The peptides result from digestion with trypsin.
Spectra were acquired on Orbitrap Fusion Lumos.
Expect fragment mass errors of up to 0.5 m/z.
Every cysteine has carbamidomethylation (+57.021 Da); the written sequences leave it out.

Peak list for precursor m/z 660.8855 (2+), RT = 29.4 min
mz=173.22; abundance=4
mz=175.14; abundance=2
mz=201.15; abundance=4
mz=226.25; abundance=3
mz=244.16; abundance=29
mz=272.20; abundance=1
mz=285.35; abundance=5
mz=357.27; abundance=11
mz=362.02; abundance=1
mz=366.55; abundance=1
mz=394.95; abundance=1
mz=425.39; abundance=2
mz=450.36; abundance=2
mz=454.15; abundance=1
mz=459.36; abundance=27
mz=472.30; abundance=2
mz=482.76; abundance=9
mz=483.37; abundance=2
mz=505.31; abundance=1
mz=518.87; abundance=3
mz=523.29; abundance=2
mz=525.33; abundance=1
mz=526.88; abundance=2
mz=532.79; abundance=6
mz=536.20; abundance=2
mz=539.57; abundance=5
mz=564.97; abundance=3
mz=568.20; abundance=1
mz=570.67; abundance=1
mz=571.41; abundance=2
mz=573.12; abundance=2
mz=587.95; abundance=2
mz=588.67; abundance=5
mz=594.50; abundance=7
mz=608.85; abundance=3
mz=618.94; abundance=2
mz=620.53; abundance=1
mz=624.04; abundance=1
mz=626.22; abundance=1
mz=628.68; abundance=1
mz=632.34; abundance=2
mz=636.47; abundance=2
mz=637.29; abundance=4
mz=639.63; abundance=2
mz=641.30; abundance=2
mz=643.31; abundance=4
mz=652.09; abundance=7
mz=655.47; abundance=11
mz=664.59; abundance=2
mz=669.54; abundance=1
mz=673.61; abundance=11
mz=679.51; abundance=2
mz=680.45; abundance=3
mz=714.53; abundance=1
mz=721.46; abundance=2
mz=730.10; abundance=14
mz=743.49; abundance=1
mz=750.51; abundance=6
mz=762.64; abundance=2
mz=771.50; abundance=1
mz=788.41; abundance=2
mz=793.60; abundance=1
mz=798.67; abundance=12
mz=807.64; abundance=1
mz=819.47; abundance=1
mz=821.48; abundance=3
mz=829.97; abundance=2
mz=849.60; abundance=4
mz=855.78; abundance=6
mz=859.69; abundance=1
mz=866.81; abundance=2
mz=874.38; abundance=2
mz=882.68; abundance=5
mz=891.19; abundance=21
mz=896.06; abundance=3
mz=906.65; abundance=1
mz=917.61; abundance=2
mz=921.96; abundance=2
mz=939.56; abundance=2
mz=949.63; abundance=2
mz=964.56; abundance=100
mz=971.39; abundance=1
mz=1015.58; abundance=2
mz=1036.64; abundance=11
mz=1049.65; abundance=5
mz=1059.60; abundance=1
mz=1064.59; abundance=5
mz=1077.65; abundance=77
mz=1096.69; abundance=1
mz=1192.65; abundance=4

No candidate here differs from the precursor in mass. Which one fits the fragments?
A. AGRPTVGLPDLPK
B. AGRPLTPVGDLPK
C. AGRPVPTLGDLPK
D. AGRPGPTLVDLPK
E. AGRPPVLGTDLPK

D. b and y ions matched in the spectrum: 17 for A, 16 for B, 17 for C, 20 for D and 17 for E.

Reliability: 99%
Peaks accounted for:
ion	m/z
y2	244.16
y3	357.27
y4	472.30
y5	571.41
y8	882.68
y9	939.56
y10	1036.64
y10^2	518.87
y11	1192.65
b3	285.35
b6	536.20
b7	637.29
b8	750.51
b9	849.60
b10	964.56
b10^2	482.76
b11	1077.65
y2-H2O	226.25
a11	1049.65
p-H2O^2	652.09